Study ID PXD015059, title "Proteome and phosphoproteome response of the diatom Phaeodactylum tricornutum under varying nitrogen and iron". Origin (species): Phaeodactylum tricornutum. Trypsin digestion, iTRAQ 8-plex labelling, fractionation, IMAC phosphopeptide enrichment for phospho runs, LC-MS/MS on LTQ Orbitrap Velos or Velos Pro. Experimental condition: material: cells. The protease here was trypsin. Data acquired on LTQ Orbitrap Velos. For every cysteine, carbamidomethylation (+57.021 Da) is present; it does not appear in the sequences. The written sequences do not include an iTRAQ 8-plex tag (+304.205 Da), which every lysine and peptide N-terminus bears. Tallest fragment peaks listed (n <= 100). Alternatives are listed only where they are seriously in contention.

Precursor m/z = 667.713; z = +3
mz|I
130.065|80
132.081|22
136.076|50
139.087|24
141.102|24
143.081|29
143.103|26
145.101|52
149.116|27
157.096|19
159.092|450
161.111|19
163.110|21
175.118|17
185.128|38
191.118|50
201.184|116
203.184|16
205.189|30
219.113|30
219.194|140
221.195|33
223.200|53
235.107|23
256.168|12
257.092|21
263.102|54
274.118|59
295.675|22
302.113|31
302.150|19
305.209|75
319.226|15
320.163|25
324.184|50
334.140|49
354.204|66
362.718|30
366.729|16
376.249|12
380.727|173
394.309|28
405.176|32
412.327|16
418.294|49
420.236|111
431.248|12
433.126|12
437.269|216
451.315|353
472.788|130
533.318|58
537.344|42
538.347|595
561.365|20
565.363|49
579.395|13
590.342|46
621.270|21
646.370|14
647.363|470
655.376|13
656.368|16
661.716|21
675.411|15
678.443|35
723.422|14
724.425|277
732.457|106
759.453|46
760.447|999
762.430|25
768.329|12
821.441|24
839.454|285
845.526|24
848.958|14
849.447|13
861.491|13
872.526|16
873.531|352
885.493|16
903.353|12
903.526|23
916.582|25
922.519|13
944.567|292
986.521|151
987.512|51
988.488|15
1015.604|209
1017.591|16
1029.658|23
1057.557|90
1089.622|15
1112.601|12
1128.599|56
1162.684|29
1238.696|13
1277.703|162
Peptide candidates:
1. DLGGLLAAFDWSK (0.99)
Elemental formula: C79[13C]14H145N21[15N]2O25
Monoisotopic mass: 2000.1192 Da
Explained intensity: 71%
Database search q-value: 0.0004
Neutral mass: 2000.117 Da
Order not fixed by the main ion series: none
Peak assignments: int(AA) at 143.081 | W immonium at 159.092 | int(LA) at 185.128 | int(AF-CO) at 191.118 | int(AF) at 219.113 | int(FD-CO) at 235.107 | int(FD) at 263.102 | int(WS) at 274.118 | int(DW) at 302.113 | intact tag at 305.209 | int(AFD) at 334.140 | y3-NH3 2+ at 354.204 | y3 2+ at 362.718 | int(AAFD) at 405.176 | b1 at 420.236 | y1 at 451.315 | b2 at 533.318 | y2 at 538.347 | b3 at 590.342 | b4 at 647.363 | y3 at 724.425 | a5 at 732.457 | b5 at 760.447 | y4-H2O at 821.441 | y4 at 839.454 | b6 at 873.531 | b7 at 944.567 | y5 at 986.521 | b8 at 1015.604 | y6 at 1057.557 | y7 at 1128.599 | b10 at 1277.703